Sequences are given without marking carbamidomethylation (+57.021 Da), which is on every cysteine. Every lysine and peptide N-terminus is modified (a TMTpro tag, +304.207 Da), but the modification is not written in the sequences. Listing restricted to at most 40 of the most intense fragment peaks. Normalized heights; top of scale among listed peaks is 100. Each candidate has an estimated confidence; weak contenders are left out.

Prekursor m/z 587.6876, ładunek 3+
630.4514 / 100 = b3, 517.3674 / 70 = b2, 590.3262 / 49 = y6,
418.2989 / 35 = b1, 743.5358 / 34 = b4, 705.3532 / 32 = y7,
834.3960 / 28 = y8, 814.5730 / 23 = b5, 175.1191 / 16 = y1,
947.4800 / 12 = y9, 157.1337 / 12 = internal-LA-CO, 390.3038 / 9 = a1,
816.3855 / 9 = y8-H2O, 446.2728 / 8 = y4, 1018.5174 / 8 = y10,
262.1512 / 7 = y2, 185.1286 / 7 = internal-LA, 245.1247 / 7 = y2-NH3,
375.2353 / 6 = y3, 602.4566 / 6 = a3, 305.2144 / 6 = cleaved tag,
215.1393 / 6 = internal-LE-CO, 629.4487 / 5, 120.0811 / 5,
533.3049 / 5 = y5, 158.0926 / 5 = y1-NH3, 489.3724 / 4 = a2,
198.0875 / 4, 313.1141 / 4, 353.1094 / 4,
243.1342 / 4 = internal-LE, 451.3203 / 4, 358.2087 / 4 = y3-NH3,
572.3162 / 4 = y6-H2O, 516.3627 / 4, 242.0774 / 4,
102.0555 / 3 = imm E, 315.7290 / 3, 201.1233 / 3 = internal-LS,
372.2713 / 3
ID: LVLLALEDGSALSR, almost certain
Mass error: +2.3 ppm
Backbone bonds with an ion: 13 of 13
Measured neutral mass: 1760.041 Da

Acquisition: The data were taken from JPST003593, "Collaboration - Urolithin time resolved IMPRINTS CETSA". Sample from Homo sapiens. Time-resolved IMPRINTS-CETSA was used to profile changes in protein thermal stability and abundance in HEK293 cells treated with urolithin. Cells from three biological replicates treated with DMSO or urolithin for 30 min, 2 h, 6 h and 12 h were heated and multiplexed with TMT16 labels, and each multiplex was fractionated before LC-MS. Experimental condition: strain: HEK293; material: cells; fraction: 18. Protein digestion was performed with trypsin. Note that the data were acquired on Q Exactive with HCD fragmentation.